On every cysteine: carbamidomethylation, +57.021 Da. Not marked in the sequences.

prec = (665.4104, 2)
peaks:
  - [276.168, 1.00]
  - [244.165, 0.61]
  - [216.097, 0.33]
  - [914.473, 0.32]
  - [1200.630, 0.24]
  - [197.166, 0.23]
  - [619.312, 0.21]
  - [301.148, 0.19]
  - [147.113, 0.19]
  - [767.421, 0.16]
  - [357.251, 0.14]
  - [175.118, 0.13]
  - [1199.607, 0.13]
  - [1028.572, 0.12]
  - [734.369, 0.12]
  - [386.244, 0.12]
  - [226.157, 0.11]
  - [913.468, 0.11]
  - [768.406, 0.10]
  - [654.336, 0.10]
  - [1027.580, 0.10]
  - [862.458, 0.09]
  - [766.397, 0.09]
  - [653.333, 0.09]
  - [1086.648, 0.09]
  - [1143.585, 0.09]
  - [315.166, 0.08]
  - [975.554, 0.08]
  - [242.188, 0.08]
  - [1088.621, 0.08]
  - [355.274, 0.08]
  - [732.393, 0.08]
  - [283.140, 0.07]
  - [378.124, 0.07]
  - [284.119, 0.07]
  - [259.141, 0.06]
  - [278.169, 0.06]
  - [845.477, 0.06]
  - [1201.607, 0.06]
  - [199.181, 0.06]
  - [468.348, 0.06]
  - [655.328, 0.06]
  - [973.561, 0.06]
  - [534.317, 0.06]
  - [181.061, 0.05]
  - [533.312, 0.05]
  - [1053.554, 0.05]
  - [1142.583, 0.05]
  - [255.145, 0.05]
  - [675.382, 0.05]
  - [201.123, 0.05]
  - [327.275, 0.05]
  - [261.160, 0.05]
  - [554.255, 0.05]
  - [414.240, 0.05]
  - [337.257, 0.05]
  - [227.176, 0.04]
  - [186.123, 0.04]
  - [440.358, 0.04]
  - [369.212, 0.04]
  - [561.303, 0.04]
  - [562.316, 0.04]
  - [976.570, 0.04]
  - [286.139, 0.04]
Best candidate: KIIIKN(+0.98)FDIPK
Assignment confidence: high
Chemical formula: C64H108N14O16
Theoretical neutral mass: 1328.8068 Da
Error: -0.4 ppm
Share of listed intensity explained: 26%
Backbone bonds with an ion: 7 of 10
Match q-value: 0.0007
Protein: Prolactin-inducible protein (PIP, P12273)
Location: 34-44
Organism: Homo sapiens
Fragment matches: y_1 147.113; y_2-18 226.157; b_2 242.188; y_2 244.165; a_3 327.275; b_3-18 337.257; b_3 355.274; y_3 357.251; a_4 440.358; b_4 468.348; y_6 734.369; y_7 862.458; b_8 973.561; y_8 975.554; b_9 1086.648; y_9 1088.621

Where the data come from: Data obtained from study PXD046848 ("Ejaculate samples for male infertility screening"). The analysed material came from Homo sapiens. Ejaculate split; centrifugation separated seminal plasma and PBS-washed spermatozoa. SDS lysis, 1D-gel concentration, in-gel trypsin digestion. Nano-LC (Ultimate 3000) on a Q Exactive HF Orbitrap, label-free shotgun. The enzyme used for digestion was trypsin. The mass spectrometer was Q Exactive HF.